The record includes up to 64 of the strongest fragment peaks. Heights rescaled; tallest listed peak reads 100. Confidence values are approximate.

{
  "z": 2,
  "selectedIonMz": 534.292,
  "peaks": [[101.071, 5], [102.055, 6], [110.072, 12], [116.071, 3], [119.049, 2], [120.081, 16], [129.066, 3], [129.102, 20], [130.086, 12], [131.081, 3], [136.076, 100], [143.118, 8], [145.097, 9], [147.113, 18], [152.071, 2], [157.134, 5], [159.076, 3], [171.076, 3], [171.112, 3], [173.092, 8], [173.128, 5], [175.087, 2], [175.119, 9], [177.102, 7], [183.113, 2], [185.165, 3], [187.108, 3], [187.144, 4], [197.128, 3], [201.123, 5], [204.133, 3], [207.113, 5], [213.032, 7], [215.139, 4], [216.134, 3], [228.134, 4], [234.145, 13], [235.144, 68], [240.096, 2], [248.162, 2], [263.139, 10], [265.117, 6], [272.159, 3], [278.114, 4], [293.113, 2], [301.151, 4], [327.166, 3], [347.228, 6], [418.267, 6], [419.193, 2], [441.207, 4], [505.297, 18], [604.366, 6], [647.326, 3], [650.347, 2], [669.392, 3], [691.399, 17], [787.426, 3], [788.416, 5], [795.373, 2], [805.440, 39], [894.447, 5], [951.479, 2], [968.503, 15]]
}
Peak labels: 147.113: y1, 234.145: y2, 347.228: y3, 418.267: y4, 505.297: y5, 604.366: y6, 691.399: y7, 805.440: y8, 968.503: y9, 263.139: b2, 129.102: y1-18, 130.086: y1-17, 216.134: y2-18, 787.426: y8-18, 788.416: y8-17, 951.479: y9-17, 235.144: a2, 131.081: SA-28 internal, 159.076: SA internal, 173.128: LS-28 internal, 183.113: LS-18 internal, 187.108: SV internal, 201.123: LS internal, 272.159: SAL internal, 278.114: YN internal, 301.151: NSV internal, 136.076: imm. Y
Proposed peptide: VYNSVSALSK
Match probability: 0.99
Modified residues: none
Molecular formula: C47H78N12O16
Monoisotopic mass: 1066.5659 Da
Share of listed intensity explained: 69%
Neutral mass: 1066.569 Da
Cleavage: one end was not made by the enzyme

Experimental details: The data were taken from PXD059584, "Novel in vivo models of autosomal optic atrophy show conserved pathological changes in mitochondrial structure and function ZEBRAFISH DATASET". Sample source (organism): Danio rerio. The sample: material: larval heads. enzyme=trypsin. The spectra were recorded on Q Exactive. The software merged each recognised isotope cluster into one peak at charge 1.